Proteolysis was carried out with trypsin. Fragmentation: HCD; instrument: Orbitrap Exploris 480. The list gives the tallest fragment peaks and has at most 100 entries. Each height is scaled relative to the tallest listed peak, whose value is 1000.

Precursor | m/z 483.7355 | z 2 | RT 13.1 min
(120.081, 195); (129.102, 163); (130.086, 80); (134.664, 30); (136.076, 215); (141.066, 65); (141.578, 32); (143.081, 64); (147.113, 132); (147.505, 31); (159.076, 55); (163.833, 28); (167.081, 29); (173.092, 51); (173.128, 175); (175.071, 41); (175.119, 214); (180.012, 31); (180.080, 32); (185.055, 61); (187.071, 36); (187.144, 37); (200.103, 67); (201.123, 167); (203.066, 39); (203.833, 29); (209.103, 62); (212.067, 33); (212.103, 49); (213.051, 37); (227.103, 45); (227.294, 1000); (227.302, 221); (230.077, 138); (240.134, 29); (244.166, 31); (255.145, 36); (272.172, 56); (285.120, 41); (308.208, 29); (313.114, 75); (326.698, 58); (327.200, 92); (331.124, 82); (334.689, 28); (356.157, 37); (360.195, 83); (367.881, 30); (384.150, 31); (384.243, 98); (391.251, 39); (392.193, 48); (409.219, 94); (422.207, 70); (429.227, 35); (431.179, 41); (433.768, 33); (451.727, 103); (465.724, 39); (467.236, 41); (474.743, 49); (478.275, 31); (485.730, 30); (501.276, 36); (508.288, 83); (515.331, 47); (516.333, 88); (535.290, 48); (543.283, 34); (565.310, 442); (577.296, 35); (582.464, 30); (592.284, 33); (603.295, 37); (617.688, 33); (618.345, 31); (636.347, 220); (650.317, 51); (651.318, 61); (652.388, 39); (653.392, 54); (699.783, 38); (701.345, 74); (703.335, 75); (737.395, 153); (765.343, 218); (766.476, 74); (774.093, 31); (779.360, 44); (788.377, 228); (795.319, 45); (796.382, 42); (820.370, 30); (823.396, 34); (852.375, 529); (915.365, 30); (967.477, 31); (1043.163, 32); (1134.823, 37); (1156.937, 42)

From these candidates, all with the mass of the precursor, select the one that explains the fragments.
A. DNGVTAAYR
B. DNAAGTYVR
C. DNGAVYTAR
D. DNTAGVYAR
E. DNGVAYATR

Option D, DNTAGVYAR. b and y ions with a match: 4 for A, 3 for B, 3 for C, 8 for D and 3 for E.

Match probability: 0.99
Fragment assignments: 175.119 -> y1, 409.219 -> y3, 508.288 -> y4, 565.310 -> y5, 636.347 -> y6, 737.395 -> y7, 230.077 -> b2, 331.124 -> b3, 392.193 -> y3-NH3, 360.195 -> y7-H2O 2+, 212.067 -> b2-H2O, 213.051 -> b2-NH3, 313.114 -> b3-H2O, 384.150 -> b4-H2O, 136.076 -> imm. Y